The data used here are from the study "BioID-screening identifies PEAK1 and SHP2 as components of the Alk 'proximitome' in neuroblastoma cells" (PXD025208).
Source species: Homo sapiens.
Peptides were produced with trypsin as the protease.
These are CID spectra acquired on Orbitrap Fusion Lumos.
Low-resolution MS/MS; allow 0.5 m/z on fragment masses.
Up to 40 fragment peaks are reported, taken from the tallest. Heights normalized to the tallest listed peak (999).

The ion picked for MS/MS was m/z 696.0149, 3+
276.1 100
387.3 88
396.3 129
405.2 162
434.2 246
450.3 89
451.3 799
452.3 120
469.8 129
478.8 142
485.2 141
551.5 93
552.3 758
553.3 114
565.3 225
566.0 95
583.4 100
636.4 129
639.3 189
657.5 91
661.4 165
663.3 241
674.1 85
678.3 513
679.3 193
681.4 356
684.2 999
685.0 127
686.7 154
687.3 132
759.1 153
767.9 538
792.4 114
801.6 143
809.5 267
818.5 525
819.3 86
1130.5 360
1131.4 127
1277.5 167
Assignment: QDIQTDNSDIFQETK[TMTpro]
ID confidence: almost certain
Other possibilities: none
PTMs: a TMTpro tag on K15
Calculated mass: 2085.0187 Da
Precursor error: +2.0 ppm
Matched intensity: 61%
Protein match: Thyroid receptor-interacting protein 11 (TRIP11, Q15643)
Location: 984-998
Explained peaks:
276.1 100 ?
387.3 88 ?
396.3 129 ?
405.2 162 y4^2
434.2 246 y1-NH3
450.3 89 ?
451.3 799 y1
452.3 120 y1 M+1
469.8 129 ?
478.8 142 y5^2
485.2 141 b4
551.5 93 ?
552.3 758 y2
553.3 114 y2 M+1
565.3 225 ?
566.0 95 b10^2
583.4 100 ?
636.4 129 y8^2
639.3 189 b11^2
657.5 91 ?
661.4 165 ?
663.3 241 y3-H2O
674.1 85 ?
678.3 513 ?
679.3 193 ?
681.4 356 y3
684.2 999 ?
685.0 127 ?
686.7 154 ?
687.3 132 ?
759.1 153 ?
767.9 538 b13^2
792.4 114 y11-H2O^2 or y4-NH3
801.6 143 y11^2
809.5 267 y4 or b14-H2O^2
818.5 525 b14^2
819.3 86 ?
1130.5 360 b10
1131.4 127 b10 M+1
1277.5 167 b11